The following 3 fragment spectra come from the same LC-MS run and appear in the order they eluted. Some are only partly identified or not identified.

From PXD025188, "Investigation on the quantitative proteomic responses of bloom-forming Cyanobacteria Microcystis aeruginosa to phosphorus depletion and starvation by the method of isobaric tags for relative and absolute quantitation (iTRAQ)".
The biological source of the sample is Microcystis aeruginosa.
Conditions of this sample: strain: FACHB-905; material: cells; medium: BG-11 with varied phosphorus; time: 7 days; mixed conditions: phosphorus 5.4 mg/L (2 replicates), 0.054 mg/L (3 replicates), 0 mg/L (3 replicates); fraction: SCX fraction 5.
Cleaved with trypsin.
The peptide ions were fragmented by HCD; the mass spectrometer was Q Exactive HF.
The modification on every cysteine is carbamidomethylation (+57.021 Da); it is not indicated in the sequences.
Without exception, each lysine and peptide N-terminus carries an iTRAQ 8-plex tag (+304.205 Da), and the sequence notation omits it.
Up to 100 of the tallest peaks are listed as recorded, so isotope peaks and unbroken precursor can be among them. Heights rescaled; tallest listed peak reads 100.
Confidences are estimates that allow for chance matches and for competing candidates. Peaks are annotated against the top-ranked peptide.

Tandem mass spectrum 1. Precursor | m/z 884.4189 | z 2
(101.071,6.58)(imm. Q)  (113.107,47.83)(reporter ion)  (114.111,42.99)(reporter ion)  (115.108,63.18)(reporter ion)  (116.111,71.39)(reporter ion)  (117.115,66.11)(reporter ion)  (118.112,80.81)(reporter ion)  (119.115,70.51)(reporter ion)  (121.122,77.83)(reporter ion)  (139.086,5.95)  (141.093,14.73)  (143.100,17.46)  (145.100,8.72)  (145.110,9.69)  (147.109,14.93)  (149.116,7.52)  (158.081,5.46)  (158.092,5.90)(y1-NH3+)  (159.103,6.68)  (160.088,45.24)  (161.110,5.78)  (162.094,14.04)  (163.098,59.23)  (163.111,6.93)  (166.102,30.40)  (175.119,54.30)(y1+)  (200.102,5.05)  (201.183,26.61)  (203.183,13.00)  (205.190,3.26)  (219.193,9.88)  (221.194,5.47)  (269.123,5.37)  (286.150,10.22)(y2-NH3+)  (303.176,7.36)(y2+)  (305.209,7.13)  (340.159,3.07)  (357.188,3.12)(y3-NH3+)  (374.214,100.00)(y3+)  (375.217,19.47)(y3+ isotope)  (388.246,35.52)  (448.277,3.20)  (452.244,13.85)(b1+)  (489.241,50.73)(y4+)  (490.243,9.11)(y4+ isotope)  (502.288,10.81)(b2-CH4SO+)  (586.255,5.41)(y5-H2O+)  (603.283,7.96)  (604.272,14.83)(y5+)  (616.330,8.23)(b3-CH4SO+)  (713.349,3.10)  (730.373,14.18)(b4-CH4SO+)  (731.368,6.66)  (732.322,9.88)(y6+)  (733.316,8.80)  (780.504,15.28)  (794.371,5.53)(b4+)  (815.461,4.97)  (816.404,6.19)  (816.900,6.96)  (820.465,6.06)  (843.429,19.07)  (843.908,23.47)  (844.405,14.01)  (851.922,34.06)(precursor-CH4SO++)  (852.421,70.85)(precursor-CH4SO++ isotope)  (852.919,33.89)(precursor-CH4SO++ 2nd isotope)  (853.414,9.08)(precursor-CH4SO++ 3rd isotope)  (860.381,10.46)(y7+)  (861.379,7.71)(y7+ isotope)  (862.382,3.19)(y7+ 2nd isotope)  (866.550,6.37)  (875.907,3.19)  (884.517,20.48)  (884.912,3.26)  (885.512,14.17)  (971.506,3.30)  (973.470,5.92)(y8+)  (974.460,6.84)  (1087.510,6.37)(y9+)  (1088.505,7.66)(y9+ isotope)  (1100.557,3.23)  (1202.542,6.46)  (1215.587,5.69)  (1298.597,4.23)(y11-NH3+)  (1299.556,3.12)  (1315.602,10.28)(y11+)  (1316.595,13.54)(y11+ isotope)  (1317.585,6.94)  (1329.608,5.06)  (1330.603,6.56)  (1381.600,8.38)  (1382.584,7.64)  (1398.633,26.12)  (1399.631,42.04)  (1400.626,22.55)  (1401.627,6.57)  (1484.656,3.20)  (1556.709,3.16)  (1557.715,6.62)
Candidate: M(ox)NNNIQQN(deam)DAQR picked at isotope +1 (medium, 70%); alternatively M(ox)NNNIQQ(deam)NDAQR picked at isotope +1 (very low, 10%); alternatively anything else (very low, 20%)

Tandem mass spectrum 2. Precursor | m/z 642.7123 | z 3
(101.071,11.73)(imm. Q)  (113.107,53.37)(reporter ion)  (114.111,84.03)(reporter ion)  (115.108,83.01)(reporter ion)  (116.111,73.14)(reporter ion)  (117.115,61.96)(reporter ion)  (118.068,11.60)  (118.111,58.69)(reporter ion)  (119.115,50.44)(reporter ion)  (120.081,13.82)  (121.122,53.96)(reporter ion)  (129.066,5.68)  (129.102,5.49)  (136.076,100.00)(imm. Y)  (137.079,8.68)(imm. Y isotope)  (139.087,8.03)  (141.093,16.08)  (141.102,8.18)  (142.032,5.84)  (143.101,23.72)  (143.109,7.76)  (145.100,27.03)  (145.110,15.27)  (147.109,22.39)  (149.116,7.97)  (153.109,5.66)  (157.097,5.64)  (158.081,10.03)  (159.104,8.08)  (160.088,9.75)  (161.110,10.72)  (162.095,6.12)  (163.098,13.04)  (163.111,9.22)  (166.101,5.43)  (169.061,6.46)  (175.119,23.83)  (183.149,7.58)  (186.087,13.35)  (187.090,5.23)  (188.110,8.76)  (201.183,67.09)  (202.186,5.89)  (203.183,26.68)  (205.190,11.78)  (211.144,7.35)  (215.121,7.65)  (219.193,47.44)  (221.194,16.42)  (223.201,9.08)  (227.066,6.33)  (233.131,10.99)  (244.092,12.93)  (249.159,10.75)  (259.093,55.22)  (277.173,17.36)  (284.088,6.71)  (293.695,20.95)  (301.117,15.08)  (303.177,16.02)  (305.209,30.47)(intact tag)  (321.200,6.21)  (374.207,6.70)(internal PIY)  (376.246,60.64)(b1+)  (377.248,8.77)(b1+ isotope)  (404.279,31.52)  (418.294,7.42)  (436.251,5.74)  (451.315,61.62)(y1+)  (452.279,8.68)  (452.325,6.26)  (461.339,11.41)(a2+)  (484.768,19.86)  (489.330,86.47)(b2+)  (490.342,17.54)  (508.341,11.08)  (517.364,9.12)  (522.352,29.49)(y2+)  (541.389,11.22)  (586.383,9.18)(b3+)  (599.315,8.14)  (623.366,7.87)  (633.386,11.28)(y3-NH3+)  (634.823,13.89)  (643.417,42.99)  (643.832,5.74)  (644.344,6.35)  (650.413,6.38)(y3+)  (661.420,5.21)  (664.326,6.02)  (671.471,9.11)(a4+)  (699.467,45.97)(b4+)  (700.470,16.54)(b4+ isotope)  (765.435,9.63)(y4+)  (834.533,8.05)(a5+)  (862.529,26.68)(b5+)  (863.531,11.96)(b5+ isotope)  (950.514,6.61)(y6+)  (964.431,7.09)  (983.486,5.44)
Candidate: ALPIYIGQDQAK picked at isotope +1 (high, 99%)

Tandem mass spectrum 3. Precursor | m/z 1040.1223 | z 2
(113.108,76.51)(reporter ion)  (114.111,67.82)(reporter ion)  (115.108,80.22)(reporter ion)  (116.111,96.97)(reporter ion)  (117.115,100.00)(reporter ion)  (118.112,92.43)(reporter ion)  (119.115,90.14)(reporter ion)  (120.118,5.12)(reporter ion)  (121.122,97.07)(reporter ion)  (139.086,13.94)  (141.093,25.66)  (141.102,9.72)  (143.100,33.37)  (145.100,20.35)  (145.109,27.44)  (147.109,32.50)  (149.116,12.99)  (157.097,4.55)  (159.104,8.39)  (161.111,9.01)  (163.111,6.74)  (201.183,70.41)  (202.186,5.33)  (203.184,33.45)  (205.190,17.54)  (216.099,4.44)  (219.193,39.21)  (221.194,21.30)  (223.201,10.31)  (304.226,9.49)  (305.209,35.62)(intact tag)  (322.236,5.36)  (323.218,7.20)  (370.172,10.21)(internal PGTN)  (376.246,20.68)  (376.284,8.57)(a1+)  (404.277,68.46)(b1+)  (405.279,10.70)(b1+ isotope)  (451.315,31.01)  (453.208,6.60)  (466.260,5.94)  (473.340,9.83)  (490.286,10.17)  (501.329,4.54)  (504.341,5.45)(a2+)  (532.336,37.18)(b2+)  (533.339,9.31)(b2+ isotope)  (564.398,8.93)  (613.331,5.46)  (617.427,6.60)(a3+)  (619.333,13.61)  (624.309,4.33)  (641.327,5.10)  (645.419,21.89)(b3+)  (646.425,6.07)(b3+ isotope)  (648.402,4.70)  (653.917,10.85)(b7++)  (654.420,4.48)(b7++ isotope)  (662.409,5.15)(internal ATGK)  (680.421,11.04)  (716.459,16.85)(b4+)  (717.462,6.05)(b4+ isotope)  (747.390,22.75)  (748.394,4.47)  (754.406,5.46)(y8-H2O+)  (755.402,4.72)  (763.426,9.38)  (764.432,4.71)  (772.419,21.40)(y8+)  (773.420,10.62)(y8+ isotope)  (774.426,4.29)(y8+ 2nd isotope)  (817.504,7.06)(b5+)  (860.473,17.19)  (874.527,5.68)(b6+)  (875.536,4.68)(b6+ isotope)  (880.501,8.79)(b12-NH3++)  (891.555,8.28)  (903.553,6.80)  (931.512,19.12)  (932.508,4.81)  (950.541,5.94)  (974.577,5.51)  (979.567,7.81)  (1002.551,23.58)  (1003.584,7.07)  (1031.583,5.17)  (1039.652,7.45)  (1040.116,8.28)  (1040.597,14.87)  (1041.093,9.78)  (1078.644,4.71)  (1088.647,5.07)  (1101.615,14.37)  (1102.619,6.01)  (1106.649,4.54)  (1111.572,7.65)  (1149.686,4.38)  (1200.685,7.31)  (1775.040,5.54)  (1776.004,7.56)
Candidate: VQLATGKPGTNTGLL picked at isotope +1 (high, 99%)